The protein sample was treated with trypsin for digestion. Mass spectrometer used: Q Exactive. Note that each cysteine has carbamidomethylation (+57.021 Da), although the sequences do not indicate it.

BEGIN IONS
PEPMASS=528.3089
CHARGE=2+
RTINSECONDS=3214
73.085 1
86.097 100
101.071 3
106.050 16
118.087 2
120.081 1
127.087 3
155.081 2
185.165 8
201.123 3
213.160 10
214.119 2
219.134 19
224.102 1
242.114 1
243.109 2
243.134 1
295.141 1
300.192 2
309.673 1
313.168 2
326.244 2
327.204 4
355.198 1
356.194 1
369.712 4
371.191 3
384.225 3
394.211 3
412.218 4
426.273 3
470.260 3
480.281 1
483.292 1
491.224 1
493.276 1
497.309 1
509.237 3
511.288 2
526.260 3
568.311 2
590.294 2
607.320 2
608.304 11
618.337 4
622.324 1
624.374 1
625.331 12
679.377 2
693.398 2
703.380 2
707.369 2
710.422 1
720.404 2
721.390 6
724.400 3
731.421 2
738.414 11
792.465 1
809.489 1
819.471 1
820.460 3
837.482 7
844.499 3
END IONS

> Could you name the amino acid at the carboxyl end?
S, serine.

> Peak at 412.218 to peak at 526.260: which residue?
The gap equals 114.042 and corresponds to asparagine (N), which has a residue mass of 114.043.

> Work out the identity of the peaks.
86.097,imm(L/I)
106.050,y1+
127.087,a2+
155.081,b2+
185.165,int VI-CO
201.123,y2-H2O+
213.160,int VI
214.119,a3+
219.134,y2+
224.102,b3-H2O+
242.114,b3+
295.141,b4-H2O+
300.192,y3-H2O+
326.244,int IVL
327.204,int NVI
355.198,int PSAV
384.225,a5+
394.211,b5-H2O+
412.218,b5+
426.273,int VNVI
509.237,b6-NH3+
526.260,b6+
568.311,int PSAVNV
607.320,b7-H2O+
608.304,b7-NH3+
625.331,b7+
710.422,a8+
720.404,b8-H2O+
721.390,b8-NH3+
738.414,b8+
809.489,a9+
819.471,b9-H2O+
820.460,b9-NH3+
837.482,b9+

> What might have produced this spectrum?
GPSAVNVIVLS (prob. 99%)

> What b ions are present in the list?
b2, b3, b5, b6, b7, b8 and b9.

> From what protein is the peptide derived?
RNA chaperone/antiterminator CspA (cspA, A0A6L9JL21), residues 61 to 71.

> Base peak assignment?
That's imm(L/I) at m/z 86.097, in other words the immonium ion of leucine or isoleucine.